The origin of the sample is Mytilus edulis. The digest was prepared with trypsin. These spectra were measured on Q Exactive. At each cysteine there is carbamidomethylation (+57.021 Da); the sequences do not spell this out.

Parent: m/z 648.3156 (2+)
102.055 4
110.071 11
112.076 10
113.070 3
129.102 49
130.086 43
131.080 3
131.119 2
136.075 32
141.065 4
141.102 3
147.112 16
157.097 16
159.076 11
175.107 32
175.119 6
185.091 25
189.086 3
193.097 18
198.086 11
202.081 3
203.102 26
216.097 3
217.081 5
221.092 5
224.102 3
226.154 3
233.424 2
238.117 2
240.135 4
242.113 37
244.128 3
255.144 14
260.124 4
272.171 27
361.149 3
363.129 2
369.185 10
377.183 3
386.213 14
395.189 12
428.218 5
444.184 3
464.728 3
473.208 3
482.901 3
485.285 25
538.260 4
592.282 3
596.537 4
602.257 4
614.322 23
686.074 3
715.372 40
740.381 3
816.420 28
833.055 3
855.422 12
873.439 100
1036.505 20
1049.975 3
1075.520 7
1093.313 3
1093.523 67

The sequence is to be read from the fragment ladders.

The precursor is at m/z 648.3156, its charge is 2+, and its neutral mass is 1294.617 Da.

Reading from the C-terminal end, the y series starts at water plus a proton (19.018):
y1 175.119: +156.101 = R
y2 272.171: +97.052 = P
y3 386.213: +114.042 = N
y4 485.285: +99.072 = V
y5 614.322: +129.037 = E
y6 715.372: +101.050 = T
y7 816.420: +101.048 = T
y8 873.439: +57.019 = G
y9 1036.505: +163.066 = Y
y10 1093.523: +57.018 = G
From the last y ion to the whole peptide (MH+): 202.10 = a mass that would fit T + T

b series, read from the N-terminus, beginning at a proton (1.007):
b2 203.102: +202.095 = a gap consistent with A + M, or T + T
b3 260.124: +57.022 = G

Result: [202.095 Da]GYGTTEVNPR, incomplete where a mass is shown.

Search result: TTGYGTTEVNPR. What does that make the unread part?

The gap of 202.095 is TT, calculated 202.095.
Whole peptide: calculated 1294.615 Da, measured 1294.617.

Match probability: 99%
Fragment assignments: {"102.06": "E immonium", "131.08": "int(TG-28)", "136.08": "Y immonium", "141.07": "int(TG-18)", "159.08": "int(TG)", "175.11": "a2", "175.12": "y1", "185.09": "b2-18", "193.10": "int(GY-28)", "203.10": "b2", "221.09": "int(GY)", "242.11": "b3-18", "255.14": "y2-17", "260.12": "b3", "272.17": "y2", "369.19": "y3-17", "386.21": "y3", "428.22": "y8-18^2", "485.29": "y4", "538.26": "y10-18^2", "614.32": "y5", "715.37": "y6", "816.42": "y7", "855.42": "y8-18", "873.44": "y8", "1036.51": "y9", "1075.52": "y10-18", "1093.52": "y10"}